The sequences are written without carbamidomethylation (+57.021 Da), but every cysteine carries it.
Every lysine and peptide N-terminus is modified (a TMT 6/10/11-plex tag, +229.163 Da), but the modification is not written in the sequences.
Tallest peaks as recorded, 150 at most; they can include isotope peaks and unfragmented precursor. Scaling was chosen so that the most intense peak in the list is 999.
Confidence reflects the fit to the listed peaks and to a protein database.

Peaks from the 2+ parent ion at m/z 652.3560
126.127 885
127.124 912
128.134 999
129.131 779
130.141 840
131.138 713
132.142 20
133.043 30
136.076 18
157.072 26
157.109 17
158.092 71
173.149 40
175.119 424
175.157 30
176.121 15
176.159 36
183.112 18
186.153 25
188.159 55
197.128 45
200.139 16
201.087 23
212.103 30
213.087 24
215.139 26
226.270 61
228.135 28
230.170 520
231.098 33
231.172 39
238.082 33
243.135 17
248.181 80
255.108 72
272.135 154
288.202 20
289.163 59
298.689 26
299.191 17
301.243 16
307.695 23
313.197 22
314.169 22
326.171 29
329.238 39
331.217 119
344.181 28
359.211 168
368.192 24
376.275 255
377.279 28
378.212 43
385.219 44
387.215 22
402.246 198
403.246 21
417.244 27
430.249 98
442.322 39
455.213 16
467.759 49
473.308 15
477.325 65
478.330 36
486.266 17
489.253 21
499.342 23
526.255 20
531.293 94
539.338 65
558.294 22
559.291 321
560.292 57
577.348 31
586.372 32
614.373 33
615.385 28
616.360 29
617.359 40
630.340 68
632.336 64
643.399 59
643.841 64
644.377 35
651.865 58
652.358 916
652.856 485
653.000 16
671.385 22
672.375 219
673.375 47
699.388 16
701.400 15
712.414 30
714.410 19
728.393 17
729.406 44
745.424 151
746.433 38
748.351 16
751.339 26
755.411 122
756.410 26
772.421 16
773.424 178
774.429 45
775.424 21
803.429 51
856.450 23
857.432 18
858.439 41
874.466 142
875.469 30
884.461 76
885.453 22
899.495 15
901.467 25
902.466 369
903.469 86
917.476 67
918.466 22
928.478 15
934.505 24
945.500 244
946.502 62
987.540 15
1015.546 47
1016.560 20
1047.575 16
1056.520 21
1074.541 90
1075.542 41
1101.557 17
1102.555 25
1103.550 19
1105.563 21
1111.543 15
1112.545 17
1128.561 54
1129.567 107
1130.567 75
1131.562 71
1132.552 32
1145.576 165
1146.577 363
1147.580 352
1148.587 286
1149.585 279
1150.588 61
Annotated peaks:
- 126.127: reporter
- 127.124: reporter
- 128.134: reporter
- 129.131: reporter
- 130.141: reporter
- 131.138: reporter
- 132.142: reporter isotope
- 157.109: y(1)-H2O
- 158.092: y(1)-NH3
- 175.119: y(1)
- 176.121: y(1) isotope
- 197.128: int(LT-H2O)
- 200.139: int(IN-CO)
- 201.087: int(AE)
- 213.087: int(TE-H2O)
- 215.139: int(LT)
- 228.135: int(IN)
- 230.170: whole tag
- 231.098: int(TE)
- 231.172: whole tag isotope
- 243.135: int(EL)
- 272.135: y(2)-NH3
- 289.163: y(2)
- 314.169: int(AEL)
- 326.171: int(ELT-H2O)
- 331.217: a(1)
- 344.181: int(ELT)
- 359.211: b(1)
- 385.219: y(3)-NH3
- 402.246: y(3)
- 403.246: y(3) isotope
- 430.249: b(2)
- 531.293: y(4)
- 559.291: b(3)
- 560.292: b(3) isotope
- 632.336: y(5)
- 643.841: parent-NH3^2+
- 644.377: a(4)
- 652.358: parent^2+
- 652.856: parent^2+ isotope
- 672.375: b(4)
- 673.375: b(4) isotope
- 728.393: y(6)-NH3
- 745.424: y(6)
- 746.433: y(6) isotope
- 755.411: b(5)-H2O
- 756.410: b(5)-H2O isotope
- 773.424: b(5)
- 774.429: b(5) isotope
- 856.450: y(7)-H2O
- 857.432: y(7)-NH3
- 874.466: y(7)
- 875.469: y(7) isotope
- 884.461: b(6)-H2O
- 902.466: b(6)
- 903.469: b(6) isotope
- 928.478: y(8)-NH3
- 945.500: y(8)
- 946.502: y(8) isotope
- 1015.546: b(7)
Top hit: EAELTEINR
Match probability: 99%
Other possibilities: none
Formula: C52[13C]4H95N14[15N]O20 | Share of listed intensity explained: 71% | Backbone bonds with an ion: 8 of 8 | Protein: 1-phosphatidylinositol 4,5-bisphosphate phosphodiesterase beta-3 (PLCB3, Q01970) | Observed mass: 1302.697 Da

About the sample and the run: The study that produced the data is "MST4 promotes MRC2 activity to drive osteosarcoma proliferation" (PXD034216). Taxon: Homo sapiens. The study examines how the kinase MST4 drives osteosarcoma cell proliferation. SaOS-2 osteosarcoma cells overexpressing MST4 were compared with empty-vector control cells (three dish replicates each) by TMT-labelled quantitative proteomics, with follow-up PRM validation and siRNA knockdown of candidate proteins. Cleaved with trypsin. Acquired on Orbitrap Fusion with HCD.